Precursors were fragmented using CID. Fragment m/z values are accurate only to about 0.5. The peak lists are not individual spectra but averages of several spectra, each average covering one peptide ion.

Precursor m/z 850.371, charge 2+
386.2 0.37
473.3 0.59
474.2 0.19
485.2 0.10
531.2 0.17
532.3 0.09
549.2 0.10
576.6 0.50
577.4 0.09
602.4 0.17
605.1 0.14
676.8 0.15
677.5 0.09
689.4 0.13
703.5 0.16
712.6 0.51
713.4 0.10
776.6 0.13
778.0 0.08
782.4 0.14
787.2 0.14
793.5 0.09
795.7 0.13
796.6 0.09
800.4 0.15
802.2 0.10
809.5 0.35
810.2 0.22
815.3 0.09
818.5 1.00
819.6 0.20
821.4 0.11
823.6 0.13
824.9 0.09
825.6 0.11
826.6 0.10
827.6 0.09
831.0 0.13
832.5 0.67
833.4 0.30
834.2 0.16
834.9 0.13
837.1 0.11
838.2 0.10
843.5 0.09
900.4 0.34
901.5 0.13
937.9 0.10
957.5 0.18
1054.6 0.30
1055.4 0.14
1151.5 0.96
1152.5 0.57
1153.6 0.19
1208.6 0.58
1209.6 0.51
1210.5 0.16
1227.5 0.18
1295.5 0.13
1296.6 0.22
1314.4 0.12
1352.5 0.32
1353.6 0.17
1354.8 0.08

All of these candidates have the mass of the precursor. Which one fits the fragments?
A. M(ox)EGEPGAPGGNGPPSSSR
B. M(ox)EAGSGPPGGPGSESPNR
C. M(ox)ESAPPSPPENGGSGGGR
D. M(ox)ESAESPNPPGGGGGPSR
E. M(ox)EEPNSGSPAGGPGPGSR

B, which is M(ox)EAGSGPPGGPGSESPNR. Matched b and y ions: 2 for A, 21 for B, 6 for C, 5 for D and 4 for E.

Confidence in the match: 99%
Fragment assignments: 386.2 [y_3] | 473.3 [y_4] | 531.2 [b_6-18] | 549.2 [b_6] | 576.6 [y_12^2] | 602.4 [y_5] | 676.8 [y_15^2] | 689.4 [y_6] | 712.6 [y_16^2] | 782.4 [b_9-18] | 800.4 [b_9] | 843.5 [y_8] | 900.4 [y_9] | 901.5 [y_9+i] | 957.5 [y_10] | 1054.6 [y_11] | 1055.4 [y_11+i] | 1151.5 [y_12] | 1152.5 [y_12+i] | 1208.6 [y_13] | 1209.6 [y_13+i] | 1227.5 [b_14] | 1295.5 [y_14] | 1296.6 [b_15-18] | 1314.4 [b_15] | 1352.5 [y_15] | 1353.6 [y_15+i]